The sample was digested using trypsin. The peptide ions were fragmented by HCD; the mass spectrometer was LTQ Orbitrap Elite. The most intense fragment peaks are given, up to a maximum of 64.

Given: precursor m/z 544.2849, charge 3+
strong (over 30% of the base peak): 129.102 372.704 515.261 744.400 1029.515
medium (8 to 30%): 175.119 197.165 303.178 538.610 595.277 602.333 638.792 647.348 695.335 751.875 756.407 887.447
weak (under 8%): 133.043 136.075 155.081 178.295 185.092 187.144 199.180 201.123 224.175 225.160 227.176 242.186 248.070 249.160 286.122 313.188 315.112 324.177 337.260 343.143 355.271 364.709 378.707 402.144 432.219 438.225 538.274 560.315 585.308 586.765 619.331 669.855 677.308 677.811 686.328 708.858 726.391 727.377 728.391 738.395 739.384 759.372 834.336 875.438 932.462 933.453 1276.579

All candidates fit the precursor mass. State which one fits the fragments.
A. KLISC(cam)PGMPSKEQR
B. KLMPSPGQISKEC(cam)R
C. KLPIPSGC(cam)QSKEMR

The answer is A. b and y ions matched in the spectrum: 24 for A, 4 for B and 4 for C.

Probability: 0.99
Ions assigned:
744.400  y6
372.704  y6^2+
515.261  y9^2+
1029.515  y9
756.407  b7
695.335  y12^2+
602.333  b5
647.348  y5
303.178  y2
638.792  y11^2+
751.875  y13^2+
595.277  y10^2+
175.119  y1
538.610  parent-NH3^3+
887.447  b8
201.123  IS internal
560.315  y4
248.070  SC(cam) internal
932.462  y8
432.219  y3
133.043  imm. C(cam)
199.180  LI-CO internal
727.377  y6-NH3
355.271  b3
875.438  y7
1276.579  y11
155.081  PG internal
242.186  b2
225.160  b2-NH3
378.707  b7^2+
227.176  LI internal
224.175  b2-H2O
726.391  y6-H2O
739.384  b7-NH3
286.122  PGM internal
402.144  SC(cam)PG internal
315.112  C(cam)PG internal
337.260  b3-H2O
738.395  b7-H2O
438.225  y7^2+
313.188  PSK internal
324.177  y5^2+
586.765  y10-NH3^2+
585.308  b5-NH3
686.328  y12-H2O^2+
185.092  PS internal